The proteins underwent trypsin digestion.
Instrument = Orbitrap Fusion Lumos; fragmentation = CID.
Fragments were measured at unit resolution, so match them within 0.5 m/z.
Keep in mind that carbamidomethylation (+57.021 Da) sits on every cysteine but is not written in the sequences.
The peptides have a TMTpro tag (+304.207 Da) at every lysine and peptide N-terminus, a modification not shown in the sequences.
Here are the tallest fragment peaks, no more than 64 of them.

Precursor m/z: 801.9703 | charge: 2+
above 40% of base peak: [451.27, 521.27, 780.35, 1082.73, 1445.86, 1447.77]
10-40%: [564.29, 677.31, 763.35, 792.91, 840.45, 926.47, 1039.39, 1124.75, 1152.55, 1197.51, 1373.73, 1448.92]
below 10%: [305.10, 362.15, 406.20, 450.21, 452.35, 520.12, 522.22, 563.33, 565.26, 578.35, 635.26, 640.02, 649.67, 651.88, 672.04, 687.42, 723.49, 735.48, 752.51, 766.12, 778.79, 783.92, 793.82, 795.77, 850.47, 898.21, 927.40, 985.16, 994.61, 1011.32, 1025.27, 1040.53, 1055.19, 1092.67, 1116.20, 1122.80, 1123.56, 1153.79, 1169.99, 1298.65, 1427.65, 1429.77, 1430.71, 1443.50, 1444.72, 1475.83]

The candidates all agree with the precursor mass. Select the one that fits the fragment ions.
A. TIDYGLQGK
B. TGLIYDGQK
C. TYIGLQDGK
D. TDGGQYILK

D; TDGGQYILK.

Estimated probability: 0.99
Fragment assignments: 1082.73 y7, 451.27 y1, 521.27 b2, 1152.55 b8, 1039.39 b7, 564.29 y2, 792.91 precursor-H2O++, 926.47 b6, 840.45 y4, 677.31 y3, 763.35 b5, 1197.51 y8, 406.20 b1, 635.26 b4, 1040.53 b7 13C, 578.35 b3, 522.22 b2 13C, 927.40 b6 13C, 452.35 y1 13C, 565.26 y2 13C